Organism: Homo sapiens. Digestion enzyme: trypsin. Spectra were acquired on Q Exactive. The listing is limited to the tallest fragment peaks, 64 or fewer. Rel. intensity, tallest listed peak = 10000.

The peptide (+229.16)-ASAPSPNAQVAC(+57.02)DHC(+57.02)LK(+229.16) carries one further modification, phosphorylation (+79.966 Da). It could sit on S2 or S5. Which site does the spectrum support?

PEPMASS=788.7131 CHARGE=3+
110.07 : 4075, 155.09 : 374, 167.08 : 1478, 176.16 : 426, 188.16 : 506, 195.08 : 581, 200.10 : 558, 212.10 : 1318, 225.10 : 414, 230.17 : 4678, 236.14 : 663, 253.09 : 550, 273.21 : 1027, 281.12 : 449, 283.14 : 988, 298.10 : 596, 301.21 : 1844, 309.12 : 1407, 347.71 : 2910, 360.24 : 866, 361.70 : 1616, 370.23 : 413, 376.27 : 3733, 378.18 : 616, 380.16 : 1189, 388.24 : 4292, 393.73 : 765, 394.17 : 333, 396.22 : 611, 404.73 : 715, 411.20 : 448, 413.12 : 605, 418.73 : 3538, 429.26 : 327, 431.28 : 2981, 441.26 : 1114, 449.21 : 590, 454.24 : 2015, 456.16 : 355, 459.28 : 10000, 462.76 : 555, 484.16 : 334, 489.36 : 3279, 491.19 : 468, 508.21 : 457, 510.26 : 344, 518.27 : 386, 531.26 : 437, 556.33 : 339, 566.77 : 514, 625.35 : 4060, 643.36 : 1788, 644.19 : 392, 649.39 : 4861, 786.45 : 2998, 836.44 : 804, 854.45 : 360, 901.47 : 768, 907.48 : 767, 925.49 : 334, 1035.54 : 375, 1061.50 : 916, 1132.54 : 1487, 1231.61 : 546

The modification is assigned to S5: (+229.16)-ASAPS(+79.97)PNAQVAC(+57.02)DHC(+57.02)LK(+229.16). It is S5, and not S2, that fits b2 at 388.24, b3 at 459.28 and b4 at 556.33.

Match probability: 99%
Ions assigned:
  459.28 b3
  649.39 y3
  230.17 tag ion
  388.24 b2
  110.07 immonium H
  625.35 b5-H3PO4
  376.27 y1
  489.36 y2
  786.45 y4
  431.28 a3
  301.21 b1
  1132.54 y7
  212.10 int. PN
  441.26 b3-H2O
  273.21 a1
  283.14 int. PNA
  1061.50 y6
  360.24 a2
  836.44 b7-H3PO4
  901.47 y5
  907.48 b8-H3PO4
  393.73 y4++
  413.12 int. C(+57.02)DH
  298.10 int. HC(+57.02)
  200.10 int. AQ
  253.09 int. DH
  1231.61 y8
  566.77 y7++
  411.20 int. PNAQ
  531.26 y6++
  225.10 int. DH-CO
  370.23 b2-H2O
  1035.54 b9-H3PO4
  510.26 int. PNAQV
  556.33 b4
  484.16 int. AC(+57.02)DH